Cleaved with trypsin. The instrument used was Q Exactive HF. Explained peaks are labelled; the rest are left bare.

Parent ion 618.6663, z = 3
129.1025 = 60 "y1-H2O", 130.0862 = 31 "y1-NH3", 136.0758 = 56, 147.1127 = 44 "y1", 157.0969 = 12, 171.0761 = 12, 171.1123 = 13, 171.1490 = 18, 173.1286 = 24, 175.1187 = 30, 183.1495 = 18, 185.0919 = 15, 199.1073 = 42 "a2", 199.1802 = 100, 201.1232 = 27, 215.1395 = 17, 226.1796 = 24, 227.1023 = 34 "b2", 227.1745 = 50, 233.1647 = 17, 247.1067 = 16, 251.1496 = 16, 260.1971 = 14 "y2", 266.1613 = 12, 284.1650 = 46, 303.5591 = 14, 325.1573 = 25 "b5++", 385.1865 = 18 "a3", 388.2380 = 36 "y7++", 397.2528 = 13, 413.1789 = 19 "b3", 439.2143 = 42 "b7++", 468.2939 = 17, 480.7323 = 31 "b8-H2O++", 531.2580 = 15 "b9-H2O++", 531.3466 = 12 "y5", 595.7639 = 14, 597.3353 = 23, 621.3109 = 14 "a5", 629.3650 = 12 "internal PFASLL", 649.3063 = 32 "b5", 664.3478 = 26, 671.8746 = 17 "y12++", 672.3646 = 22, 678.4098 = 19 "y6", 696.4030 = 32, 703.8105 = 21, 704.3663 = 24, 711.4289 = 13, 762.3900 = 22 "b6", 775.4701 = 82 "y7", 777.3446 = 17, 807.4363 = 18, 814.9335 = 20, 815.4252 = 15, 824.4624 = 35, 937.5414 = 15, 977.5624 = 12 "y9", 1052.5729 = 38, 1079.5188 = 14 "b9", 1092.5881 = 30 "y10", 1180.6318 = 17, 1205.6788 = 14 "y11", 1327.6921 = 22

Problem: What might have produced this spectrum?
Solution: PEWVHIDTTPFASLLK [99%]

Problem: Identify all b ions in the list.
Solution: b2, b3, b5, b6, b7 and b9.

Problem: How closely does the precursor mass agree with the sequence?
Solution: The m/z calculates to 618.6647, so the error is +2.6 ppm.